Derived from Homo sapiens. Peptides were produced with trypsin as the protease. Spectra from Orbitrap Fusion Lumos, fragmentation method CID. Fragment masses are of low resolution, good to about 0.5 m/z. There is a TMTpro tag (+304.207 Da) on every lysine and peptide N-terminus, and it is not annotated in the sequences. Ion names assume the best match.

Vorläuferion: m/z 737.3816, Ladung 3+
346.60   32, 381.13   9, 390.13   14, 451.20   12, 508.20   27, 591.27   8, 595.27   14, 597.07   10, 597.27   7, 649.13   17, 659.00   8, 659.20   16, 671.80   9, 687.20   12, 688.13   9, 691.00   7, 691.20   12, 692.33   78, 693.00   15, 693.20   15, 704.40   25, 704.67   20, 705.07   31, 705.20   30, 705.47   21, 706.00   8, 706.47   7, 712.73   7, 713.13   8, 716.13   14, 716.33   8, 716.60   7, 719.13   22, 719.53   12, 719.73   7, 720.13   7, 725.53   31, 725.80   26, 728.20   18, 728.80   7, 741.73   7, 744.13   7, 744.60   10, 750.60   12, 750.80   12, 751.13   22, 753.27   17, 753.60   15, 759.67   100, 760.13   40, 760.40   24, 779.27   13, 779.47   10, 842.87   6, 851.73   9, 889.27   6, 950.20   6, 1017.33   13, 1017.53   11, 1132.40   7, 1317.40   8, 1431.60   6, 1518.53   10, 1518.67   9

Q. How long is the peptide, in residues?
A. It contains 16 residues.

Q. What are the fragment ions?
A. 451.20 y1, 508.20 y2, 595.27 y3, 692.33 y4, 346.60 y4^2, 779.27 y5, 390.13 y5^2, 950.20 y7, 597.07 y9^2, 705.07 y11^2, 753.27 y12^2, 591.27 b3, 705.20 b4, 889.27 b6, 1017.33 b7, 1132.40 b8, 1317.40 b10, 659.20 b10^2, 1431.60 b11, 716.13 b11^2, 1518.53 b12, 759.67 b12^2, 851.73 b14^2, 687.20 b4-H2O, 750.80 b12-H2O^2, 842.87 b14-H2O^2

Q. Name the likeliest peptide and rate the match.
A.
- GTQNPSQDQGNSPSGK: very strong